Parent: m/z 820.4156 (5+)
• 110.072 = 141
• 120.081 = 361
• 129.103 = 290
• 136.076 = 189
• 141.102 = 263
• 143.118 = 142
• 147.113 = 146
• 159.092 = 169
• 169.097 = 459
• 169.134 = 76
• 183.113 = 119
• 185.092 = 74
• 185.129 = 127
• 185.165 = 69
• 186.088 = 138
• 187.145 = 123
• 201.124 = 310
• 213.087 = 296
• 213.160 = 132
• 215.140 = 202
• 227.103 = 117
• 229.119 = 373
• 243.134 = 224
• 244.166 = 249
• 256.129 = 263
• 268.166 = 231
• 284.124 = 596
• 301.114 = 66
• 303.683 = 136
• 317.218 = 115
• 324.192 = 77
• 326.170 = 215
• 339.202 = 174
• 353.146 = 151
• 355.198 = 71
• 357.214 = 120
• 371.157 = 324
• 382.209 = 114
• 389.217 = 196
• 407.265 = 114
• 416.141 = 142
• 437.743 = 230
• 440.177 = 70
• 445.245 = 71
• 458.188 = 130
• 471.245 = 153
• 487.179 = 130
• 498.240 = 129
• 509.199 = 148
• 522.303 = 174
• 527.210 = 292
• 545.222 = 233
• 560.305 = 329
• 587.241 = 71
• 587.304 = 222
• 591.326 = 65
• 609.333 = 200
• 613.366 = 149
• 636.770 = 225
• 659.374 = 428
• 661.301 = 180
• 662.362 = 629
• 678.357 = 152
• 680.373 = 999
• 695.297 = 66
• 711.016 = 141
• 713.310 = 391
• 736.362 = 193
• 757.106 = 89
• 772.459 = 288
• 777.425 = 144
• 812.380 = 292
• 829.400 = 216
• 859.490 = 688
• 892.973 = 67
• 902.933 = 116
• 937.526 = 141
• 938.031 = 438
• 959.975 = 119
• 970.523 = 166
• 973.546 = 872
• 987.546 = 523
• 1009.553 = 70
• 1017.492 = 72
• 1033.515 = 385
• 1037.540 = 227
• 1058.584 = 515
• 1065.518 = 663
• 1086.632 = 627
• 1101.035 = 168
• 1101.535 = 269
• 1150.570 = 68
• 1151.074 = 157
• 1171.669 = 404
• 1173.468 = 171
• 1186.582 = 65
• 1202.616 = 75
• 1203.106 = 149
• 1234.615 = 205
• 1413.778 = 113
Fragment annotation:
- 147.113: y1
- 498.240: y4
- 661.301: y5
- 736.362: y12²⁺
- 829.400: y13²⁺
- 902.933: y14²⁺
- 1065.518: y17²⁺
- 1101.035: y18²⁺
- 1234.615: y21²⁺
- 522.303: b5
- 609.333: b6
- 680.373: b7
- 777.425: b8
- 389.217: b8²⁺
- 437.743: b9²⁺
- 973.546: b10
- 1086.632: b11
- 129.103: y1-H2O
- 1033.515: y17-CH4SO²⁺
- 1202.616: y21-CH4SO²⁺
- 591.326: b6-H2O
- 662.362: b7-H2O
- 143.118: a2
- 244.166: a3
- 256.129: internal SAP
- 268.166: internal PAV
- 284.124: internal PAD
- 326.170: internal PDL
- 339.202: internal PAVA
- 355.198: internal SPAV
- 371.157: internal PADS
- 407.265: internal PPVL
- 458.188: internal PADSS
- 545.222: internal PADSSS
- 110.072: imm(H)
- 120.081: imm(F)
- 136.076: imm(Y)
- 159.092: imm(W)
- 1101.535: y18²⁺ isotope
Call: AVTLHSAPPVLPADSSSPAVAPDLFWGTYRPHVYFGM(ox)K
ID confidence: strong, 90%
Modifications: oxidation on M37
Chemical formula: C191H281N47O52S
Theoretical neutral mass: 4097.0509 Da
Mass error: -2.3 ppm
Intensity explained: 48%
From protein: Mannosyl-oligosaccharide glucosidase (MOGS, Q13724)
Taxon: Homo sapiens
Measured neutral mass: 4097.042 Da
Order not fixed by the main ion series: A1-H5, P12-S17, P18-V20, P22-L24, G27-V33, F35-M37

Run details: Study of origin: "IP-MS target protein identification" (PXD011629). Recorded for this sample: material: SDS-PAGE gel band of immunoprecipitate; treatment: immunoprecipitation with monoclonal antibody; extract: antibody pull-down, in-gel digest. Proteins were cut into peptides with trypsin. Fragmentation by HCD.